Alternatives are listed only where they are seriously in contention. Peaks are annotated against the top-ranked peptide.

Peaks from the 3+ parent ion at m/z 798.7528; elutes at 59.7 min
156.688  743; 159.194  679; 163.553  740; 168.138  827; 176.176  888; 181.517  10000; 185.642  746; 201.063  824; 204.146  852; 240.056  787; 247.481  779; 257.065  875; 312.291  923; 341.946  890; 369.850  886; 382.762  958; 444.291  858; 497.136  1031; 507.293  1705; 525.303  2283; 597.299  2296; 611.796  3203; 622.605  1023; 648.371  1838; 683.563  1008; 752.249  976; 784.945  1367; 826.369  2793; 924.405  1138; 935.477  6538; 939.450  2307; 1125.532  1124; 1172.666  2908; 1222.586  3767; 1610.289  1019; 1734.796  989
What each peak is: y(5) (597.299), y(7) (826.369), y(8) (939.450), y(9) (1125.532), y(10) (1222.586), y(10)^2+ (611.796), y(16)^2+ (935.477), b(6) (525.303), b(12) (1172.666), b(15)^2+ (784.945), b(6)-H2O (507.293), internal-PPKDPL (648.371)
Best match: VGPGTIPPKDPLPWLNDGTTYR (very likely, 90%)
Formula: C110H168N28O32 | Theoretical neutral mass: 2393.2379 Da | Error: -0.6 ppm | Intensity explained: 51% | Bond coverage: 6 of 21 | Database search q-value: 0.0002 | Protein's organism: Chlamydomonas reinhardtii | Residues whose order the peaks leave open: V1-I6, P7-L12, N16-D17, G18-R22

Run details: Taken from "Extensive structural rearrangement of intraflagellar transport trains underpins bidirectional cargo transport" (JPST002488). Species sampled: Chlamydomonas reinhardtii. Conditions of this sample: strain: CC-4422 (dhc1b-3, mt+); genotype: dhc1b-3 temperature-sensitive dynein-2 heavy chain mutant; material: cilia; treatment: 34 °C for 10 hours, in situ DSSO cross-linking; medium: Tris-acetate-phosphate (TAP); extract: DSSO cross-linked peptides, size exclusion chromatography fraction; fraction: SEC C4. Digestion enzyme: trypsin. The peptides were measured on Orbitrap Eclipse.